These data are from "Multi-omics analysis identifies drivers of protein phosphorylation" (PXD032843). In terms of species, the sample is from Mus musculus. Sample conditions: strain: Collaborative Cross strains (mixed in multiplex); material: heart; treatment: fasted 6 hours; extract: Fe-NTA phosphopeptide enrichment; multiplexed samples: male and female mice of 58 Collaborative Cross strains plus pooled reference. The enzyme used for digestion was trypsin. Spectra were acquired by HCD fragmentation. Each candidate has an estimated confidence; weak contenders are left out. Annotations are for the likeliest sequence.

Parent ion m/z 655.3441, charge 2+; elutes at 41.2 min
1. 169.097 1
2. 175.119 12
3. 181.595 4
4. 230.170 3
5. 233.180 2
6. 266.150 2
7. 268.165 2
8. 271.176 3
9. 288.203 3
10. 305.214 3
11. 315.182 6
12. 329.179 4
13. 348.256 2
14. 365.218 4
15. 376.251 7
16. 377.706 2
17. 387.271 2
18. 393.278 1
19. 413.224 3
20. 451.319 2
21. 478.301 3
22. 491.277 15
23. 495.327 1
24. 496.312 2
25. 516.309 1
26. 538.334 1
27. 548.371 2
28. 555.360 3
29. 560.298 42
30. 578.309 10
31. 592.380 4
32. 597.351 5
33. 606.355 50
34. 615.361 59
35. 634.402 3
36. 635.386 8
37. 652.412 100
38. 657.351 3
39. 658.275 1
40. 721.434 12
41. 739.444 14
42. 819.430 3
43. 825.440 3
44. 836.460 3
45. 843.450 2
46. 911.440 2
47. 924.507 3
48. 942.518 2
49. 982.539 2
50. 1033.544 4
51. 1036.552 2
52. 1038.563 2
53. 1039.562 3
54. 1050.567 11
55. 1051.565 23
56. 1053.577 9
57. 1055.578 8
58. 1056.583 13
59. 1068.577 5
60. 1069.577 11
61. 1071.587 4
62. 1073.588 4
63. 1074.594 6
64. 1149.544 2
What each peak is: y1 +R 175.119, y2 +I 288.203, y3 +V 387.271, y5 +PA 555.360, y6 +P 652.412, b1 +[+304.2071]-A 376.251, b2 +D 491.277, b3 +S[+79.9663] 658.275, y2-NH3 271.176, y5-NH3 538.334, y6-NH3 635.386, y7-H3PO4 721.434, y8-H3PO4 836.460, b3-H3PO4 560.298, b4-H3PO4 657.351, b6-H3PO4 825.440, b7-H3PO4 924.507, a1 348.256, precursor-H3PO4++ 606.355, internal PA 169.097, internal PPA 266.150, internal PAV 268.165, internal PPAV 365.218, internal PPAVI 478.301, intact tag 305.214
Proposed sequence: [+304.2071]-ADS[+79.9663]PPAVIR
Reliability: 0.99
Modifications: a TMTpro tag on the N-terminus and phosphorylation on S3; Error: -2.1 ppm; Backbone bonds with an ion: 7 of 8; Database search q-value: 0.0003; Protein: Nascent polypeptide-associated complex subunit alpha, muscle-specific form (Naca, P70670); Species: Mus musculus; Observed mass: 1308.674 Da; Stretches of unproven order: P5-A6